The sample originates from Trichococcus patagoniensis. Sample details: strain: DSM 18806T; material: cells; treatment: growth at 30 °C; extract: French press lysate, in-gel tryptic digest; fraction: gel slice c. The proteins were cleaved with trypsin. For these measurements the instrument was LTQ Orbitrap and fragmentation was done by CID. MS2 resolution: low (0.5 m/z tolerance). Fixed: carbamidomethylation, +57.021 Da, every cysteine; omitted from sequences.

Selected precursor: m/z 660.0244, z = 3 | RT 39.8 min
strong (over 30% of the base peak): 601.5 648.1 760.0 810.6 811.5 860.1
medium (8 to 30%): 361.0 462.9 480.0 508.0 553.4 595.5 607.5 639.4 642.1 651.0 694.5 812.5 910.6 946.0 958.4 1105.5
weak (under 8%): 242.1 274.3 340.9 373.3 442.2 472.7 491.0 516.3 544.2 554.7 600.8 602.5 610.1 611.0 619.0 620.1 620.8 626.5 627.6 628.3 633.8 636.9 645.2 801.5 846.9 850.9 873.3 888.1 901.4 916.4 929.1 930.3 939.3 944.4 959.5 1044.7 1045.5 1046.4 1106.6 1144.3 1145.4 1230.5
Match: TGTVTMDVTKAIDEIKAGK, almost certain, 99%
Theoretical neutral mass: 1977.0452 Da
Precursor mass error: +3.1 ppm
Explained intensity: 40%
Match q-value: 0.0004
Taxon: Trichococcus patagoniensis
Measured neutral mass: 1977.051 Da
Residues the ladder does not order: T1-G2, V8-K10, I12-D13, I15-G18
Fragment assignments:
  516.3 y5
  645.2 y6 +E
  873.3 y8 +ID
  944.4 y9 +A
  472.7 y9 2+
  636.9 y12 2+ +VTK
  694.5 y13 2+ +D
  760.0 y14 2+ +M
  810.6 y15 2+ +T
  860.1 y16 2+ +V
  910.6 y17 2+ +T
  607.5 y17 3+
  1105.5 b11
  553.4 b11 2+
  916.4 b18 2+
  442.2 b5-H2O
  1106.6 b11 isotope